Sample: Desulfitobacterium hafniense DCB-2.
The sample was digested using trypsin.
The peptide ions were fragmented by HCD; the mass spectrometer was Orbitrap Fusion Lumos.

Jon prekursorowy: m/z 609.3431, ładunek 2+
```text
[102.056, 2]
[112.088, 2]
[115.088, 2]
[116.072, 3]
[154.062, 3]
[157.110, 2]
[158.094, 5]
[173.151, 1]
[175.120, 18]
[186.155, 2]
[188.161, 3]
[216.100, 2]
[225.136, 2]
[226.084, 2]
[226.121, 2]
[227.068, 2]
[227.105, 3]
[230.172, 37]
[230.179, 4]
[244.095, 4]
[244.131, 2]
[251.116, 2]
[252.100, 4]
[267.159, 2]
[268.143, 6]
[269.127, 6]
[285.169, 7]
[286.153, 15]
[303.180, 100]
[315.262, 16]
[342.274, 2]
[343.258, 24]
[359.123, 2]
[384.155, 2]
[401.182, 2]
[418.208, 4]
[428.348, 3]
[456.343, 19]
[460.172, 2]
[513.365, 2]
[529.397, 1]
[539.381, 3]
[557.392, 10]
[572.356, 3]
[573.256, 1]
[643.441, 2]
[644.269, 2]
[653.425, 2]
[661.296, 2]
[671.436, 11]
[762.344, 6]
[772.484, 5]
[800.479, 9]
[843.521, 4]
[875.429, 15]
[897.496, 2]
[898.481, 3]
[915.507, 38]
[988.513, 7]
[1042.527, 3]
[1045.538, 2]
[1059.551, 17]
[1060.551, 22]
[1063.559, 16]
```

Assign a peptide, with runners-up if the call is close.
#1 (+229.16)-ILTNEDQR	99%

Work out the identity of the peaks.
175.120: y1 +R; 303.180: y2 +Q; 418.208: y3 +D; 661.296: y5 +NE; 762.344: y6 +T; 875.429: y7 +L; 343.258: b1 +(+229.16)-I; 456.343: b2 +L; 557.392: b3 +T; 671.436: b4 +N; 800.479: b5 +E; 915.507: b6 +D; 157.110: y1-H2O; 158.094: y1-NH3; 285.169: y2-H2O; 286.153: y2-NH3; 401.182: y3-NH3; 644.269: y5-NH3; 539.381: b3-H2O; 653.425: b4-H2O; 897.496: b6-H2O; 898.481: b6-NH3; 315.262: a1; 428.348: a2; 529.397: a3; 643.441: a4; 772.484: a5; 216.100: internal TN; 226.084: internal NE-H2O; 244.095: internal NE; 359.123: internal NED; 460.172: internal TNED; 102.056: imm(E); 112.088: imm(R-NH3); 230.172: tag ion

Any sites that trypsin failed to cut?
None present.

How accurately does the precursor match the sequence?
theoretical_mz=609.3380; error=+8.4 ppm.

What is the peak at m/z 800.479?
m/z 800.479 = b5; the first 5 residues (ILTNE), charge 1+.

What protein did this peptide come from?
Phospho-2-dehydro-3-deoxyheptonate aldolase (Dhaf_2517, B8FUD1), residues 39 to 46.